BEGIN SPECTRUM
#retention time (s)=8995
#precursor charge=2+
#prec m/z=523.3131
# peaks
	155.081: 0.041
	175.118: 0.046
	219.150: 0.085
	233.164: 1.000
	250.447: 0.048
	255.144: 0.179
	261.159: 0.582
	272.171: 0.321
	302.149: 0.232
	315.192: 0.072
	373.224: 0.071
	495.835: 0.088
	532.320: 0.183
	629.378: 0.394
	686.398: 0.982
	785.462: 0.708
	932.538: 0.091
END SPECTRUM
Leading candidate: LFVGPFIPR
ID confidence: very high
Mods: none
Error: -0.4 ppm
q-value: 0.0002
Observed mass: 1044.612 Da
Residues whose order the peaks leave open: F6-I7
Fragment assignments: 155.081 internal GP, 175.118 y1, 233.164 a2, 255.144 y2-NH3, 261.159 b2, 272.171 y2, 302.149 internal GPF, 315.192 y5++, 532.320 y4, 629.378 y5, 686.398 y6, 785.462 y7, 932.538 y8

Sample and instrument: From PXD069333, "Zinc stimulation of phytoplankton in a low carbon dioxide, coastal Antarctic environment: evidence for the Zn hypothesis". Sample details: organism: marine phytoplankton community (marine metagenome); material: seawater particulate biomass on GFF filter; setting: coastal Antarctic surface ocean, shipboard incubation. Proteins were digested with trypsin. Note that the instrument was Orbitrap Fusion.